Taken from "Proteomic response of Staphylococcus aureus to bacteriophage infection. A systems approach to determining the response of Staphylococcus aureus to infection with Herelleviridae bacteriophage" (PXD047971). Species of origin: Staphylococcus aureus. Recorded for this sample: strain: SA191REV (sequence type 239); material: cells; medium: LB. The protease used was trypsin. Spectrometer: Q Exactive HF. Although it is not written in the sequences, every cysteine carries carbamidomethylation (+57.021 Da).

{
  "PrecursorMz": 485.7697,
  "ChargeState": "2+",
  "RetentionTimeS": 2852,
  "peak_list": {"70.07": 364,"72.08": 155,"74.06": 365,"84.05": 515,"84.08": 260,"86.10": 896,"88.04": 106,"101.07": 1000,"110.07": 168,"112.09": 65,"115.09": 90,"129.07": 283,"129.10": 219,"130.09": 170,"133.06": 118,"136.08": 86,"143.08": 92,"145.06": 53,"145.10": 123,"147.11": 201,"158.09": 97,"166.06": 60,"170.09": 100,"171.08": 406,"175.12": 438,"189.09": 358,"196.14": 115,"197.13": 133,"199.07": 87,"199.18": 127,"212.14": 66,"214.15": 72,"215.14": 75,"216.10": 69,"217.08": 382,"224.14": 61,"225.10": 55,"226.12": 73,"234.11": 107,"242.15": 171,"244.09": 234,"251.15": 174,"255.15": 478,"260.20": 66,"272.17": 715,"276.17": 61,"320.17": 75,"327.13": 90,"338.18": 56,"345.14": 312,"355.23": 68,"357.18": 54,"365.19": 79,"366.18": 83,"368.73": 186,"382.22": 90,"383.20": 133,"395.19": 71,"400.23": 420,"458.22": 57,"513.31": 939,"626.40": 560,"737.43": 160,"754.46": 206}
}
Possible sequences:
- TDQLIQPR [99%]
Mods: none | Molecular formula: C41H71N13O14 | Matched intensity: 70% | Cleavages seen: 6 of 7 | Source protein: PTS system mannitol-specific EIICB component (mtlA, Q99SA3) | Position in protein: 120-127 | Precursor neutral mass: 969.525 Da | Residues the ladder does not order: T1-D2
Assignments: {"Imm-Q": 101.07, "y4": 513.31, "Imm-L/I": 86.10, "y2": 272.17, "y5": 626.40, "Imm-Q-NH3": 84.05, "y2-NH3": 255.15, "y1": 175.12, "y3": 400.23, "b2": 217.08, "a1": 74.06, "Imm-P": 70.07, "a2": 189.09, "b3": 345.14, "DQ internal": 244.09, "y6": 754.46, "QL internal": 242.15, "y6-NH3": 737.43, "y3-NH3": 383.20, "Imm-D": 88.04, "y1-NH3": 158.09, "b3-H2O": 327.13, "y3-H2O": 382.22, "b2-H2O": 199.07, "QP internal": 226.12, "QL-CO internal": 214.15, "DQ-CO internal": 216.10, "QLI internal": 355.23, "Imm-R-NH3": 112.09, "b4": 458.22, "DQL internal": 357.18}